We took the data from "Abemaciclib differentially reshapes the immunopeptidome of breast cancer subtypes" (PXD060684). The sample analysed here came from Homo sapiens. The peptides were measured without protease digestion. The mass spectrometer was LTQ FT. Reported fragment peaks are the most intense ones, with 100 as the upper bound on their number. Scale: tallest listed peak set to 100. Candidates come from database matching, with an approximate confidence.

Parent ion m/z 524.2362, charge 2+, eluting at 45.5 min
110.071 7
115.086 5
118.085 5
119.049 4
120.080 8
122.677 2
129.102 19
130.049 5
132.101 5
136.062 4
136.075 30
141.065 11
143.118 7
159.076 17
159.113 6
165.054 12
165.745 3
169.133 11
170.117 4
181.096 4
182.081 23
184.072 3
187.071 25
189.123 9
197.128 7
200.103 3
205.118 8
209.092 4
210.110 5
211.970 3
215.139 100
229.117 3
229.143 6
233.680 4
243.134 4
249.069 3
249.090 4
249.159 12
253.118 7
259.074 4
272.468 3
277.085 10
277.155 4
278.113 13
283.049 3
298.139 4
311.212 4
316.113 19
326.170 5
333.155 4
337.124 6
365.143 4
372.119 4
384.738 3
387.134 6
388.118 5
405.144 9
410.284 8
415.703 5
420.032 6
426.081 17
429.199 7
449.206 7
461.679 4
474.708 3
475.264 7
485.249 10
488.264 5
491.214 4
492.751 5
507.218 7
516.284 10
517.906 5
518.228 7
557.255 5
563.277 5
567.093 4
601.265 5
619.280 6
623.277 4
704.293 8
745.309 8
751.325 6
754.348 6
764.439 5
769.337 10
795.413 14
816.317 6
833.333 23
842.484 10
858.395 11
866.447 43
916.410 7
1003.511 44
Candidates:
1. GEELQM(+15.99)EPV [0.99]
Molecular formula: C43H70N10O18S; Calculated mass: 1046.4590 Da; Bonds covered: 7 of 8; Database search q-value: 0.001; Protein: Prenylated Rab acceptor protein 1 (RABAC1, Q9UI14); Protein positions: 177-185; Species: Homo sapiens; Measured neutral mass: 1046.458 Da; Order not fixed by the main ion series: G1-E2
Matched peaks: 215.139 is y2, 187.071 is b2, 833.333 is b7, 316.113 is b3, 159.076 is a2, 769.337 is b7-CH4SO, 405.144 is int QM(+15.99)E, 704.293 is b6, 518.228 is int ELQM(+15.99), 429.199 is b4, 197.128 is y2-H2O, 619.280 is y5, 387.134 is int QM(+15.99)E-H2O, 816.317 is b7-NH3, 118.085 is y1, 601.265 is y5-H2O, 326.170 is y3-H2O, 557.255 is b5, 491.214 is y4